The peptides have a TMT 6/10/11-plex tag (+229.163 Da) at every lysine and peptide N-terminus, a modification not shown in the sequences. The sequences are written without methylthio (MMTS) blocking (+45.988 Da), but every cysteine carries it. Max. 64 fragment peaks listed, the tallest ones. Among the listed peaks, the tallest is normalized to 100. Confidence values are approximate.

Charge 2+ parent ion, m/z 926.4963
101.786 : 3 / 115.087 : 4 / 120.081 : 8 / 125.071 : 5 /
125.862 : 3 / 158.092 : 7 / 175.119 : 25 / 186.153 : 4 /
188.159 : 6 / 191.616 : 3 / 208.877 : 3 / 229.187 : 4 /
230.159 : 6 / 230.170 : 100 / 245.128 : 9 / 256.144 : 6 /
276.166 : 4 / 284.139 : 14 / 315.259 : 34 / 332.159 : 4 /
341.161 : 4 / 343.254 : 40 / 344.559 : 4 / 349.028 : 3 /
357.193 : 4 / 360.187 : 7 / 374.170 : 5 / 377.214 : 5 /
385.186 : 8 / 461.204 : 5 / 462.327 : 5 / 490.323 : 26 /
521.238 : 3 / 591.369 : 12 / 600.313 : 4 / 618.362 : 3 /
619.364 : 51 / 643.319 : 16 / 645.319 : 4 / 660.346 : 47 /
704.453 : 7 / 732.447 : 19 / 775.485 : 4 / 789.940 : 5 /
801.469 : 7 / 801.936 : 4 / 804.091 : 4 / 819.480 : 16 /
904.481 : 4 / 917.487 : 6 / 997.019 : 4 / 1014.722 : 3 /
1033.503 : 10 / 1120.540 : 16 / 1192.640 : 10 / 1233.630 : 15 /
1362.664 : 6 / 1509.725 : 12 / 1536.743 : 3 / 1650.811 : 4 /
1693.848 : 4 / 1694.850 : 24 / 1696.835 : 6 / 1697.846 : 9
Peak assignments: 175.119 is y1; 276.166 is y2; 377.214 is y3; 660.346 is y5; 1033.503 is y8; 1120.540 is y9; 1233.630 is y10; 1362.664 is y11; 1509.725 is y12; 343.254 is b1; 490.323 is b2; 619.364 is b3; 732.447 is b4; 819.480 is b5; 1192.640 is b8; 158.092 is y1-17; 360.187 is y3-17; 643.319 is y5-17; 801.469 is b5-18; 315.259 is a1; 462.327 is a2; 591.369 is a3; 704.453 is a4; 917.487 is p-18^2; 245.128 is internal PF; 256.144 is internal PW-28; 284.139 is internal PW; 332.159 is internal SPF; 374.170 is internal PFE; 385.186 is internal PWT; 461.204 is internal SPFE; 120.081 is F immonium; 230.170 is tag ion
Best hit: LFEISPFEPWTTR (0.99)
PTMs: only the fixed ones; Molecular formula: C86[13C]4H131N18[15N]O23; Mass error: +0.6 ppm; Intensity explained: 79%; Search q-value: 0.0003; Protein's organism: Oryctolagus cuniculus; Observed mass: 1850.978 Da; Order not shown by the fragments: P6-E8, P9-W10

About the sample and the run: Sample species: Oryctolagus cuniculus. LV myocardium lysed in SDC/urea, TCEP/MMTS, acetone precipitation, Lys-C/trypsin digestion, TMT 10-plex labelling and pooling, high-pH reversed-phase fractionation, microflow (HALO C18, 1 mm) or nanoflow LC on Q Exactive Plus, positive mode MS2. Experimental condition: strain: New Zealand White; material: left ventricular myocardium; tmt channels: daunorubicin-treated and saline control, 3 animals each. Digestion enzyme: trypsin. MS2 fragmentation method: HCD.